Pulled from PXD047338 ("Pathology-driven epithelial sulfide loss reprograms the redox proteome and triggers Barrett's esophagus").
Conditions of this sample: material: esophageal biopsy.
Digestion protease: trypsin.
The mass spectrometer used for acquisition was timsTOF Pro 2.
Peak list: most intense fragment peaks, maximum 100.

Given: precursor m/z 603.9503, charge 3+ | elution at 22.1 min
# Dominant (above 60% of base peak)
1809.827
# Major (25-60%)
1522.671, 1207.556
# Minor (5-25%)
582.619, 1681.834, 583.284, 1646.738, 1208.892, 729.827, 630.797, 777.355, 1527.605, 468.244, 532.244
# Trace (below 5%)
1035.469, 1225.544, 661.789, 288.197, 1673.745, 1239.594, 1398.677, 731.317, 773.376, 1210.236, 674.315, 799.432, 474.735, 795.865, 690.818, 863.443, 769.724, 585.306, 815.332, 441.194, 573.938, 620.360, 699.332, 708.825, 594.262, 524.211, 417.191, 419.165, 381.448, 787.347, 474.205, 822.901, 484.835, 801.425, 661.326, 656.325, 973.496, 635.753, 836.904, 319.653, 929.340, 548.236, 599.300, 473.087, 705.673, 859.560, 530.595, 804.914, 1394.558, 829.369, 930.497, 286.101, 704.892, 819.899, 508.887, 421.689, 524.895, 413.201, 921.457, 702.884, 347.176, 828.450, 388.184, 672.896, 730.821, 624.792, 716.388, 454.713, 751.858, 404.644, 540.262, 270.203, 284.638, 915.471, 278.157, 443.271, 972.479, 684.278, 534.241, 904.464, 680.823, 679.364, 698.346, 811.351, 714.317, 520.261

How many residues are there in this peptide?
15 residues long.

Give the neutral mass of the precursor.
Neutral mass = 3 × (m/z − 1.00728) = 1808.829 Da.

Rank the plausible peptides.
1. HM(+15.99)KHPQGDM(+15.99)IAEDIR (confidence 99%)

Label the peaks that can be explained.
{"b6^2": 388.184, "b3": 413.201, "b8^2": 474.205, "b4-H2O": 532.244, "parent-CH4SO^3": 582.619, "y5-H2O": 585.306, "y11^2": 630.797, "y12-NH3^2": 690.818, "y12^2": 699.332, "y6": 716.388, "y7-CH4SO": 799.432, "y14^2": 836.904, "y7": 863.443, "y9": 1035.469, "b10": 1207.556, "b13": 1522.671}

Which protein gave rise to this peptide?
Periplakin (PPL, O60437), residues 94 to 108.